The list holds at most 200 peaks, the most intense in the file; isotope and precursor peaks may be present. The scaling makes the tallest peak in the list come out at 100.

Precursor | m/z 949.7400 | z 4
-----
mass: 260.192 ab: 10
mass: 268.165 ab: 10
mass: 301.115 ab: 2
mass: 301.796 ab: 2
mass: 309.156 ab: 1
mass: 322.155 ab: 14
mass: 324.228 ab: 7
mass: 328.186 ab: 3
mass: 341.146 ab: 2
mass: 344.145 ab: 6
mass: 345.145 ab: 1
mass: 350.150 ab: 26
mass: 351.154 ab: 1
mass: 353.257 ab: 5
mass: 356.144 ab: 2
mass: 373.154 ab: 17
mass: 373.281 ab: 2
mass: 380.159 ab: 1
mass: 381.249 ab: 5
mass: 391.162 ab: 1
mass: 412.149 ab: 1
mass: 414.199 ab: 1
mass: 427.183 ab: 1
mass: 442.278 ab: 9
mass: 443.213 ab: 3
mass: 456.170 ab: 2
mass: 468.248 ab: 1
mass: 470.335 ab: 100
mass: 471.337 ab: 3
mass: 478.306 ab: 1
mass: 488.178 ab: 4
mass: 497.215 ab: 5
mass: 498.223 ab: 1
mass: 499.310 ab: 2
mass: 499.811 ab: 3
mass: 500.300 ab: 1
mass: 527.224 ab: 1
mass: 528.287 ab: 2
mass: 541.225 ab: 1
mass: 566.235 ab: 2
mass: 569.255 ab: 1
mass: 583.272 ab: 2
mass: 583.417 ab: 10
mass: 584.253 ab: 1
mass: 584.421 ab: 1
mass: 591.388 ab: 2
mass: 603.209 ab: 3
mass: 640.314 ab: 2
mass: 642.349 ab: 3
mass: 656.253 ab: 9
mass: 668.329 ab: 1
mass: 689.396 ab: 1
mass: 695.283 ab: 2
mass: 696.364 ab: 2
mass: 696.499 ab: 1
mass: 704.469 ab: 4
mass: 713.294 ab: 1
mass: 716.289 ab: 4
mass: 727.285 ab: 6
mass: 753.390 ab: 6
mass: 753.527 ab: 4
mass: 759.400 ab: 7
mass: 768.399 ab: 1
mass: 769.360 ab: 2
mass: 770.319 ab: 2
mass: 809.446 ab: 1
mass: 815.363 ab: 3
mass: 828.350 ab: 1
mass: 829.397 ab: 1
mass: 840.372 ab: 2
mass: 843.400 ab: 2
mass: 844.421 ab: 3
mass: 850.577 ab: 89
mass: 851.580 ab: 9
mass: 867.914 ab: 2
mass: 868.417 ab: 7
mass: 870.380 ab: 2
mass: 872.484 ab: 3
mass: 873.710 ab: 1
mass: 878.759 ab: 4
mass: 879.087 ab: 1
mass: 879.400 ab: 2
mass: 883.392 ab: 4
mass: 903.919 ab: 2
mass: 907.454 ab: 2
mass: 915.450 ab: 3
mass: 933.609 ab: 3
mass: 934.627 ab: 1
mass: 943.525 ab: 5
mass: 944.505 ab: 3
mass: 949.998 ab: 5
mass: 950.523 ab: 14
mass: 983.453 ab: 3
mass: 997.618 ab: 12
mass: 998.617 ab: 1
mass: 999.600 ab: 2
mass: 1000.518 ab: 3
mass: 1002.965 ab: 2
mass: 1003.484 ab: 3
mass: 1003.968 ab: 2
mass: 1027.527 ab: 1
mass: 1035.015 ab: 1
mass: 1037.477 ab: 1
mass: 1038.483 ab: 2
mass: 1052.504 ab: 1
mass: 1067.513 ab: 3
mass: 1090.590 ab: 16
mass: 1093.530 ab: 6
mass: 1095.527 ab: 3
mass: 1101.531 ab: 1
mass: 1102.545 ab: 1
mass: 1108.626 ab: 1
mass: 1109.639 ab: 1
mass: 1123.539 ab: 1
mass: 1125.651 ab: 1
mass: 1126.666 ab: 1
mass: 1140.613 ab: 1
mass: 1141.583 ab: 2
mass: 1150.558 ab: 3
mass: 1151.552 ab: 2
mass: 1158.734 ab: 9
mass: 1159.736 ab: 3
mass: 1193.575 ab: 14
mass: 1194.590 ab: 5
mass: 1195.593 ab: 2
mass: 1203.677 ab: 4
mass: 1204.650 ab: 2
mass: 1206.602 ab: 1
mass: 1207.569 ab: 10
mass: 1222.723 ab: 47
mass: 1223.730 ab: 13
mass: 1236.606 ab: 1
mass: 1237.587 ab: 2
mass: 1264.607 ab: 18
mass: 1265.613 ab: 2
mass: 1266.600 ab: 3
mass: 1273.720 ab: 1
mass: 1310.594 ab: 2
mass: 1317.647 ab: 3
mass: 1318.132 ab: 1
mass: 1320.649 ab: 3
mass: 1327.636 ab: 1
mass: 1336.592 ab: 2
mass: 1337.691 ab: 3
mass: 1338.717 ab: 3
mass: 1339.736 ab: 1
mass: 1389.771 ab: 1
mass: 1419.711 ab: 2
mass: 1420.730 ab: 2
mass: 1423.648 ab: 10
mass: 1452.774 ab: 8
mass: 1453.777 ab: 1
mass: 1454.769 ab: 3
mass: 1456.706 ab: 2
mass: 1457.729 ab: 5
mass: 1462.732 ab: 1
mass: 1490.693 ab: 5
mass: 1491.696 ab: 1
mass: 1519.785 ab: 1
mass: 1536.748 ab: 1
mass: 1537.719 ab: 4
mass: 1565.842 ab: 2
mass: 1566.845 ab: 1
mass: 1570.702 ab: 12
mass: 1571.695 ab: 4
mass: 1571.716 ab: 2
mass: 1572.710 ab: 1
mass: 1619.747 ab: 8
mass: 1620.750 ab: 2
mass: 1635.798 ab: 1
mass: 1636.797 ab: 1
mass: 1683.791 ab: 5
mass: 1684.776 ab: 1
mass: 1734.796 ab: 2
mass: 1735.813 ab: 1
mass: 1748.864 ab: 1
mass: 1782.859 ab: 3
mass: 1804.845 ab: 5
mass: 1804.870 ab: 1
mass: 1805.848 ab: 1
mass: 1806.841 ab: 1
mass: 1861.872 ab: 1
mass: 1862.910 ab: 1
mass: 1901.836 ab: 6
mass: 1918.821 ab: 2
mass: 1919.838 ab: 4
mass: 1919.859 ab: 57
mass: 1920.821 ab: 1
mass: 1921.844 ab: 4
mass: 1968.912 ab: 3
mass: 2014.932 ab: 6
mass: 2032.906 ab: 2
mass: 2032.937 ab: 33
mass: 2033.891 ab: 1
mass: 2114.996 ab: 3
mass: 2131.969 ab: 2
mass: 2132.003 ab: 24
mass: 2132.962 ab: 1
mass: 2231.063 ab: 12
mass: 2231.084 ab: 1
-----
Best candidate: YWFSEGGPLRAPEEGGADIVVIDDPQM[+15.9949]PGLIPLIK (99%)
Chemical formula: C174H267N41O52S
Mass error: +2.1 ppm
Bond coverage: 24 of 34
Species: Sordaria macrospora
Measured neutral mass: 3794.931 Da
Matched peaks: 470.335 -> y4; 850.577 -> y8; 1919.859 -> b18; 1222.723 -> y11; 2032.937 -> b19; 350.150 -> b2; 2132.003 -> b20; 1264.607 -> b11; 373.154 -> PQM[+15.9949] internal; 1193.575 -> b10; 322.155 -> a2; 1223.730 -> y11+i; 997.618 -> y9; 2231.063 -> b21; 583.417 -> y5; 268.165 -> GPL internal; 851.580 -> y8+i; 1619.747 -> b14; 1452.774 -> y13; 324.228 -> LIP internal; 1901.836 -> b18-H2O; 344.145 -> IDD internal; 2014.932 -> b19-H2O; 1490.693 -> b13; 381.249 -> PGLI internal; 497.215 -> b3; 1804.845 -> b17; 753.527 -> y7; 488.178 -> DPQM[+15.9949] internal; 471.337 -> y4+i; 328.186 -> DIV internal; 443.213 -> VIDD internal; 2114.996 -> b20-NH3; 933.609 -> y9-CH4SO; 640.314 -> PQM[+15.9949]PGL internal; 591.388 -> PGLIPL internal; 301.115 -> GGAD internal; 695.283 -> b5-H2O; 341.146 -> DPQ internal; 770.319 -> b6; 356.144 -> PEE internal; 373.281 -> y3; 1265.613 -> b11+i; 1565.842 -> y14; 499.310 -> y9(2+); 1620.750 -> b14+i; 566.235 -> b4-H2O; 456.170 -> DDPQ internal; 584.421 -> y5+i; 696.499 -> y6; 1566.845 -> y14+i; 998.617 -> y9+i; 713.294 -> b5; 1453.777 -> y13+i; 1806.841 -> b17+2i; 498.223 -> b3+i; 1805.848 -> b17+i; 345.145 -> IDD internal+i; 584.253 -> b4; 1491.696 -> b13+i; 1327.636 -> b25-NH3(2+); 1037.477 -> b9; 541.225 -> PEEGGA internal; 427.183 -> APEE internal; 351.154 -> b2+i; 478.306 -> PGLIP internal

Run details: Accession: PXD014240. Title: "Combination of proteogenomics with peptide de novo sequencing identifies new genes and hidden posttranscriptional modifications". The sample originates from Sordaria macrospora. Sample conditions: strain: R19027 (wild type); genotype: wild type; genome: PRJNA391581; material: mycelium; time: 7 days; medium: BMM liquid medium; method: trypsin digestion, pH 8. The protease here was trypsin.